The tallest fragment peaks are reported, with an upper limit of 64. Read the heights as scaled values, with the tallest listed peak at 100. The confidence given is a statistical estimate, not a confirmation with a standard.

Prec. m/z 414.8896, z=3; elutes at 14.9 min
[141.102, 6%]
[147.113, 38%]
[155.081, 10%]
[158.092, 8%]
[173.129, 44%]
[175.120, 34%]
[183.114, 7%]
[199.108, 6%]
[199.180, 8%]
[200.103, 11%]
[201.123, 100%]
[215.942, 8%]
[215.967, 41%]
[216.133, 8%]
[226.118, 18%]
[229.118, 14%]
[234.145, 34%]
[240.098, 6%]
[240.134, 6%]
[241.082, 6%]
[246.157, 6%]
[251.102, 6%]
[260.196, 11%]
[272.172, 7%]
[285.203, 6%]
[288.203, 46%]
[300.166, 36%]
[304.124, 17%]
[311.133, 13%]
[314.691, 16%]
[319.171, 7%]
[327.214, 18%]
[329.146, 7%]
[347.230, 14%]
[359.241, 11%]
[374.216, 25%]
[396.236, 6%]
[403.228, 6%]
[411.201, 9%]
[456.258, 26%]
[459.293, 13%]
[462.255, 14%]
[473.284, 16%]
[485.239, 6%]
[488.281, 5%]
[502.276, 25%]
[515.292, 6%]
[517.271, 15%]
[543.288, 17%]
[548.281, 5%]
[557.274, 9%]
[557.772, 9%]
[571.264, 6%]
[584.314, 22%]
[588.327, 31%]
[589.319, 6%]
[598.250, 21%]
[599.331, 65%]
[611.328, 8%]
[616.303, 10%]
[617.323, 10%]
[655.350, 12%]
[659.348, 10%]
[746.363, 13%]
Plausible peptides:
1) RVAEQAANDLR (99%)
Modifications: none | Monoisotopic mass: 1241.6476 Da | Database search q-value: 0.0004 | From protein: Myosin heavy chain 14 (MYH14, A0AAA9S4Q7)
Fragment assignments: y(1)-NH3 at 158.092 | y(1) at 175.120 | y(2) at 288.203 | b(6)-H2O(2+) at 319.171 | b(3) at 327.214 | y(3) at 403.228 | b(4) at 456.258 | y(9)-H2O(2+) at 485.239 | y(4) at 517.271 | b(5) at 584.314 | b(6) at 655.350 | y(6) at 659.348

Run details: Sample species: Bos taurus. The proteins were cleaved with trypsin. The instrument was Q Exactive HF, and the fragmentation method was HCD.